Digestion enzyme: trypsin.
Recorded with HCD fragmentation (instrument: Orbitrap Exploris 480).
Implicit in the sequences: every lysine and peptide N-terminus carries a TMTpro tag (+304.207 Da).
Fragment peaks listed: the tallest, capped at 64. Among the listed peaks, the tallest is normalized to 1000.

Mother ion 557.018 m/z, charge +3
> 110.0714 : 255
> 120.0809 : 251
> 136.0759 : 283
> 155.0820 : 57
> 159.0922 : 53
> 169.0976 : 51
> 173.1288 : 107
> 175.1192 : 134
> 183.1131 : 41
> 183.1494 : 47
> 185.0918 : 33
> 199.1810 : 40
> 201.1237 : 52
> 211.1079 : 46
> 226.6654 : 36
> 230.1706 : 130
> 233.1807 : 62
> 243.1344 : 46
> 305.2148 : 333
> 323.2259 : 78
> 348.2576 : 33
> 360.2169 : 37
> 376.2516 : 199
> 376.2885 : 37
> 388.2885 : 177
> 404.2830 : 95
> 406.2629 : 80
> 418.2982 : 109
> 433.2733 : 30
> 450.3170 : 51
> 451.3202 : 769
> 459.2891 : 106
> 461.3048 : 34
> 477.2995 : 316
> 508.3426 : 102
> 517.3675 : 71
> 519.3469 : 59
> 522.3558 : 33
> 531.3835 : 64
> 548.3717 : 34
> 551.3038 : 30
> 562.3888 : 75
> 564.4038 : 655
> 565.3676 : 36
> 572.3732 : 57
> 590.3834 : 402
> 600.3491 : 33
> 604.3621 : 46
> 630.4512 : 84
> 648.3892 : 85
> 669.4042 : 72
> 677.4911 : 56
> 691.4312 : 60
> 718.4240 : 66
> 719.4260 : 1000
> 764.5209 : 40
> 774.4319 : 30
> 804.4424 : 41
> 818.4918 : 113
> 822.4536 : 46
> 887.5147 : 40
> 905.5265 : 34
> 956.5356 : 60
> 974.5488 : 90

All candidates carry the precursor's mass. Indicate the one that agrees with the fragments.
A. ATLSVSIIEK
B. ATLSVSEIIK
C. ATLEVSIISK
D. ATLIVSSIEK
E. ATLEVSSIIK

Chosen: E (ATLEVSSIIK). b and y ions matched to peaks: 4 for A, 6 for B, 8 for C, 4 for D and 10 for E.

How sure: firm, 99%
Labelled peaks:
internal SI-CO 173.1288
internal SI-H2O 183.1131
internal SI 201.1237
internal LE 243.1344
cleaved tag 305.2148
a1+ 348.2576
b1+ 376.2516
y1+ 451.3202
b2-H2O+ 459.2891
b2+ 477.2995
a3+ 562.3888
y2+ 564.4038
b3-H2O+ 572.3732
b3+ 590.3834
y3+ 677.4911
a4+ 691.4312
b4+ 719.4260
y4+ 764.5209
b5+ 818.4918
b6-H2O+ 887.5147
b6+ 905.5265
b7-H2O+ 974.5488